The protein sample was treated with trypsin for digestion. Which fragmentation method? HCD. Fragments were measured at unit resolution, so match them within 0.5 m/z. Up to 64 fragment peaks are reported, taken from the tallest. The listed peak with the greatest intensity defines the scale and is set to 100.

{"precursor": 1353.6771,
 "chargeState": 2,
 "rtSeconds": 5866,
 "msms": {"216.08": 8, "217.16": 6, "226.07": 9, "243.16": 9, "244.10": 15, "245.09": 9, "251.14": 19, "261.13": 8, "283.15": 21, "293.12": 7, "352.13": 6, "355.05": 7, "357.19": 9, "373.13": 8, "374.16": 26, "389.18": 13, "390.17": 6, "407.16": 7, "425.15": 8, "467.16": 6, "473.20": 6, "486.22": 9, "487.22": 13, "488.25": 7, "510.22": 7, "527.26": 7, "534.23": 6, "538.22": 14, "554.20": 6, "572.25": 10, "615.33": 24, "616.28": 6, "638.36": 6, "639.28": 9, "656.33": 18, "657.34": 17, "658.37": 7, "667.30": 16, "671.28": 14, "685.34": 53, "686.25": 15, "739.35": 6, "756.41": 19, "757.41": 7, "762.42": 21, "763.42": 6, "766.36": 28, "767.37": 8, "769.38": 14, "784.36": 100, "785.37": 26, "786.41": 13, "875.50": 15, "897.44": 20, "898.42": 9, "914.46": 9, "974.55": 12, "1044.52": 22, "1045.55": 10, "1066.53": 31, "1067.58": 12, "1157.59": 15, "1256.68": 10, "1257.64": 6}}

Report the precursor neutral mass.
Mass (neutral) 2705.340 Da, computed as (m/z − 1.00728) × 2.

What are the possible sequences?
1. LHTDAFVPGQPFELQFLVLENEY 99%

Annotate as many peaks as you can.
* 251.14 = b2
* 293.12 = y2-H2O
* 352.13 = b3
* 407.16 = y3-H2O
* 425.15 = y3
* 467.16 = b4
* 510.22 = a5
* 538.22 = b5
* 554.20 = y4
* 667.30 = y5 or b6-H2O
* 685.34 = b6
* 686.25 = b6 13C
* 756.41 = a7
* 766.36 = y6 or b7-H2O
* 784.36 = b7
* 785.37 = b7 13C
* 914.46 = b16++
* 1066.53 = b10
* 1067.58 = b10 13C

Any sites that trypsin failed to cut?
Missed cleavages: none.